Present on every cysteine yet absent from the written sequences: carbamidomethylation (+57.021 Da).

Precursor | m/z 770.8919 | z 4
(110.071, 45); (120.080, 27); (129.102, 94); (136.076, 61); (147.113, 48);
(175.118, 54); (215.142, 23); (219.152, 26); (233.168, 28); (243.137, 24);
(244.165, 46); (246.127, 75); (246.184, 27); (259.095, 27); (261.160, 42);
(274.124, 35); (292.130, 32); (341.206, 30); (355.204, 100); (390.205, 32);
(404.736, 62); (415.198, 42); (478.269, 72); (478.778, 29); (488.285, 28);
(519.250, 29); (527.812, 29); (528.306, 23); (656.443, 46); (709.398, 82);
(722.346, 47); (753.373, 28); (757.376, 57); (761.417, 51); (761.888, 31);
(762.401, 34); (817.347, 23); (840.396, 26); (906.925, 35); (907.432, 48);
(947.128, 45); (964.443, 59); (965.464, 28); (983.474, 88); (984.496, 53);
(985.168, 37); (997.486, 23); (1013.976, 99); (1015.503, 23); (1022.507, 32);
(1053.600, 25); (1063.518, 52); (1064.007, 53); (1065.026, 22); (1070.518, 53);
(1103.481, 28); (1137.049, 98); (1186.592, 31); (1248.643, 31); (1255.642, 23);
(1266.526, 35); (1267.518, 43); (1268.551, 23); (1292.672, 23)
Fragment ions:
355.20: b7++
1013.98: y17++
1137.05: y19++
129.10: y1-H2O
709.40: b7
478.27: b9++
404.74: b8++
136.08: imm. Y
964.44: y16++
1070.52: b19-NH3++
1063.52: y18++
761.42: y7
147.11: y1
907.43: y15++ iso1
110.07: imm. H
947.13: y25+++
906.93: y15++
1022.51: b18++
1186.59: y20++
527.81: b10++
488.29: y4
246.18: y2
120.08: imm. F
Ranked matches:
- KLGATTHVFVVDCSNREEIYSSVNQVK: very likely
Mods: only the fixed ones
Monoisotopic mass: 3079.5397 Da
Mass error: -0.4 ppm
Cleavages seen: 12 of 26
From protein: 17beta-estradiol 17-dehydrogenase (HSD17B13, Q29RS1)
Position in protein: 82-108
Observed mass: 3079.538 Da
Order taken from the database: K1-L2, G3-H7, C13-E18, I19-Y20, S21-V23, N24-Q25

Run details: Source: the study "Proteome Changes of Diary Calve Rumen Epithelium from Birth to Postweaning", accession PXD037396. The sample was sourced from Bos taurus. Sample details: strain: Holstein; material: rumen epithelium. Digestion enzyme: trypsin. The instrument was Q Exactive HF, and the fragmentation method was HCD.